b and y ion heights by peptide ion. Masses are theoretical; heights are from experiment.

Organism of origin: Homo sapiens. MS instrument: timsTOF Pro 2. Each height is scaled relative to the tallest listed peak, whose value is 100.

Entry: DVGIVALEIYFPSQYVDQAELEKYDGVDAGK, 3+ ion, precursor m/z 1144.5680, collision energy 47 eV
- Mz = 272.124 | rel = 48 | assignment = b3
- Mz = 275.171 | rel = 51 | assignment = y3
- Mz = 385.208 | rel = 45 | assignment = b4
- Mz = 476.740 | rel = 68 | assignment = y9++
- Mz = 484.277 | rel = 30 | assignment = b5
- Mz = 546.288 | rel = 41 | assignment = y6
- Mz = 555.314 | rel = 45 | assignment = b6
- Mz = 662.325 | rel = 69 | assignment = y12++
- Mz = 668.398 | rel = 35 | assignment = b7
- Mz = 797.440 | rel = 71 | assignment = b8
- Mz = 819.386 | rel = 34 | assignment = y15++
- Mz = 868.921 | rel = 35 | assignment = y16++
- Mz = 910.524 | rel = 42 | assignment = b9
- Mz = 952.473 | rel = 13 | assignment = y9
- Mz = 1057.997 | rel = 41 | assignment = y19++
- Mz = 1073.588 | rel = 45 | assignment = b10
- Mz = 1106.524 | rel = 100 | assignment = y20++
- Mz = 1180.058 | rel = 46 | assignment = y21++
- Mz = 1220.656 | rel = 15 | assignment = b11
- Mz = 1261.590 | rel = 60 | assignment = y22++
- Mz = 1318.132 | rel = 40 | assignment = y23++
- Mz = 1382.653 | rel = 62 | assignment = y24++
- Mz = 1439.195 | rel = 31 | assignment = y25++
- Mz = 1474.714 | rel = 27 | assignment = y26++
- Mz = 1524.248 | rel = 45 | assignment = y27++
- Mz = 1637.765 | rel = 29 | assignment = y15

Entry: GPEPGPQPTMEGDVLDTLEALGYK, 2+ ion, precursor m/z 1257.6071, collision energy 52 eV
- Mz = 284.124 | rel = 70 | assignment = b3
- Mz = 480.282 | rel = 72 | assignment = y4
- Mz = 551.319 | rel = 100 | assignment = y5
- Mz = 663.310 | rel = 53 | assignment = b7
- Mz = 680.361 | rel = 48 | assignment = y6
- Mz = 793.445 | rel = 52 | assignment = y7
- Mz = 894.493 | rel = 8 | assignment = y8
- Mz = 1009.520 | rel = 30 | assignment = y9
- Mz = 1121.493 | rel = 28 | assignment = b11
- Mz = 1122.604 | rel = 10 | assignment = y10
- Mz = 1393.721 | rel = 8 | assignment = y13

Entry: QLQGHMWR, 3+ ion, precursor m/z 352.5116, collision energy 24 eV
- Mz = 315.152 | rel = 8 | assignment = y4++
- Mz = 343.663 | rel = 24 | assignment = y5++
- Mz = 361.198 | rel = 27 | assignment = y2
- Mz = 407.693 | rel = 12 | assignment = y6++
- Mz = 492.239 | rel = 100 | assignment = y3
- Mz = 564.289 | rel = 17 | assignment = b5
- Mz = 629.298 | rel = 16 | assignment = y4
- Mz = 686.319 | rel = 21 | assignment = y5
- Mz = 814.378 | rel = 16 | assignment = y6

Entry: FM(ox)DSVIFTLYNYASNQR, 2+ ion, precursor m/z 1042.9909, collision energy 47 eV
- Mz = 410.138 | rel = 41 | assignment = b3
- Mz = 417.220 | rel = 78 | assignment = y3
- Mz = 497.170 | rel = 61 | assignment = b4
- Mz = 504.252 | rel = 50 | assignment = y4
- Mz = 575.290 | rel = 24 | assignment = y5
- Mz = 596.238 | rel = 100 | assignment = b5
- Mz = 709.323 | rel = 67 | assignment = b6
- Mz = 738.353 | rel = 32 | assignment = y6
- Mz = 852.396 | rel = 86 | assignment = y7
- Mz = 856.391 | rel = 19 | assignment = b7
- Mz = 957.439 | rel = 53 | assignment = b8
- Mz = 1015.459 | rel = 37 | assignment = y8
- Mz = 1070.523 | rel = 20 | assignment = b9
- Mz = 1128.543 | rel = 17 | assignment = y9
- Mz = 1229.591 | rel = 63 | assignment = y10
- Mz = 1376.659 | rel = 34 | assignment = y11
- Mz = 1489.743 | rel = 37 | assignment = y12

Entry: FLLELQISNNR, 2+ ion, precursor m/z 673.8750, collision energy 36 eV
- Mz = 261.160 | rel = 22 | assignment = b2
- Mz = 289.162 | rel = 17 | assignment = y2
- Mz = 374.244 | rel = 20 | assignment = b3
- Mz = 403.205 | rel = 16 | assignment = y3
- Mz = 490.237 | rel = 45 | assignment = y4
- Mz = 503.286 | rel = 26 | assignment = b4
- Mz = 603.321 | rel = 100 | assignment = y5
- Mz = 616.370 | rel = 12 | assignment = b5
- Mz = 731.379 | rel = 51 | assignment = y6
- Mz = 744.429 | rel = 10 | assignment = b6
- Mz = 844.464 | rel = 59 | assignment = y7
- Mz = 857.513 | rel = 5 | assignment = b7
- Mz = 944.545 | rel = 12 | assignment = b8
- Mz = 973.506 | rel = 56 | assignment = y8
- Mz = 1086.590 | rel = 40 | assignment = y9
- Mz = 1199.674 | rel = 6 | assignment = y10

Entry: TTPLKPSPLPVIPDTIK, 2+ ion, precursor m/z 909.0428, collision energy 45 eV
- Mz = 260.197 | rel = 46 | assignment = y2
- Mz = 300.155 | rel = 85 | assignment = b3
- Mz = 361.245 | rel = 100 | assignment = y3
- Mz = 413.239 | rel = 38 | assignment = b4
- Mz = 476.271 | rel = 57 | assignment = y4
- Mz = 541.334 | rel = 55 | assignment = b5
- Mz = 573.324 | rel = 86 | assignment = y5
- Mz = 638.387 | rel = 53 | assignment = b6
- Mz = 686.408 | rel = 55 | assignment = y6
- Mz = 725.419 | rel = 77 | assignment = b7
- Mz = 882.529 | rel = 36 | assignment = y8
- Mz = 935.556 | rel = 33 | assignment = b9
- Mz = 1032.609 | rel = 38 | assignment = b10
- Mz = 1092.666 | rel = 61 | assignment = y10
- Mz = 1179.698 | rel = 47 | assignment = y11
- Mz = 1244.761 | rel = 65 | assignment = b12
- Mz = 1276.751 | rel = 67 | assignment = y12

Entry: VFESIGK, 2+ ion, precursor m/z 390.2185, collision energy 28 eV
- Mz = 317.218 | rel = 19 | assignment = y3
- Mz = 376.187 | rel = 11 | assignment = b3
- Mz = 404.250 | rel = 65 | assignment = y4
- Mz = 533.293 | rel = 29 | assignment = y5
- Mz = 680.361 | rel = 100 | assignment = y6

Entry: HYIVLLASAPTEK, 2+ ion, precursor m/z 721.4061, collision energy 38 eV
- Mz = 301.130 | rel = 57 | assignment = b2
- Mz = 377.203 | rel = 65 | assignment = y3
- Mz = 414.214 | rel = 80 | assignment = b3
- Mz = 474.256 | rel = 100 | assignment = y4
- Mz = 513.282 | rel = 36 | assignment = b4
- Mz = 545.293 | rel = 48 | assignment = y5
- Mz = 626.366 | rel = 73 | assignment = b5
- Mz = 632.325 | rel = 95 | assignment = y6
- Mz = 703.362 | rel = 86 | assignment = y7
- Mz = 739.450 | rel = 28 | assignment = b6
- Mz = 810.487 | rel = 39 | assignment = b7
- Mz = 816.446 | rel = 45 | assignment = y8
- Mz = 897.519 | rel = 21 | assignment = b8
- Mz = 929.530 | rel = 35 | assignment = y9
- Mz = 1028.599 | rel = 42 | assignment = y10
- Mz = 1141.683 | rel = 29 | assignment = y11
- Mz = 1304.746 | rel = 34 | assignment = y12

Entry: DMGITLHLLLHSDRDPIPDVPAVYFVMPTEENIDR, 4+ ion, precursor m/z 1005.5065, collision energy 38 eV
- Mz = 417.180 | rel = 25 | assignment = b4
- Mz = 487.233 | rel = 28 | assignment = y8++
- Mz = 552.753 | rel = 37 | assignment = y9++
- Mz = 602.287 | rel = 52 | assignment = y10++
- Mz = 631.312 | rel = 26 | assignment = b6
- Mz = 646.315 | rel = 16 | assignment = y5
- Mz = 675.822 | rel = 28 | assignment = y11++
- Mz = 757.353 | rel = 22 | assignment = y12++
- Mz = 775.358 | rel = 22 | assignment = y6
- Mz = 859.438 | rel = 16 | assignment = b15++
- Mz = 876.406 | rel = 22 | assignment = y7
- Mz = 881.455 | rel = 23 | assignment = b8
- Mz = 940.467 | rel = 47 | assignment = y16++
- Mz = 964.507 | rel = 24 | assignment = b17++
- Mz = 973.458 | rel = 100 | assignment = y8
- Mz = 1104.499 | rel = 39 | assignment = y9
- Mz = 1107.623 | rel = 26 | assignment = b10
- Mz = 1120.081 | rel = 34 | assignment = b20++
- Mz = 1203.567 | rel = 19 | assignment = y10
- Mz = 1253.660 | rel = 14 | assignment = b23++
- Mz = 1335.191 | rel = 11 | assignment = b24++
- Mz = 1350.636 | rel = 14 | assignment = y11
- Mz = 1408.726 | rel = 23 | assignment = b25++
- Mz = 1458.260 | rel = 13 | assignment = b26++
- Mz = 1513.699 | rel = 9 | assignment = y12
- Mz = 1622.830 | rel = 3 | assignment = b29++

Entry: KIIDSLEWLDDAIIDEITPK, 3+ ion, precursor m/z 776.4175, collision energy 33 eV
- Mz = 345.213 | rel = 76 | assignment = y3
- Mz = 355.270 | rel = 68 | assignment = b3
- Mz = 458.297 | rel = 47 | assignment = y4
- Mz = 549.813 | rel = 39 | assignment = b9++
- Mz = 587.340 | rel = 87 | assignment = y5
- Mz = 664.840 | rel = 100 | assignment = b11++
- Mz = 670.413 | rel = 58 | assignment = b6
- Mz = 671.859 | rel = 61 | assignment = y12++
- Mz = 700.359 | rel = 51 | assignment = b12++
- Mz = 702.367 | rel = 27 | assignment = y6
- Mz = 764.898 | rel = 15 | assignment = y13++
- Mz = 799.456 | rel = 39 | assignment = b7
- Mz = 813.443 | rel = 7 | assignment = b14++
- Mz = 815.451 | rel = 73 | assignment = y7
- Mz = 928.535 | rel = 71 | assignment = y8
- Mz = 985.535 | rel = 42 | assignment = b8
- Mz = 999.572 | rel = 31 | assignment = y9
- Mz = 1098.619 | rel = 74 | assignment = b9
- Mz = 1114.599 | rel = 30 | assignment = y10
- Mz = 1229.626 | rel = 20 | assignment = y11
- Mz = 1399.710 | rel = 64 | assignment = b12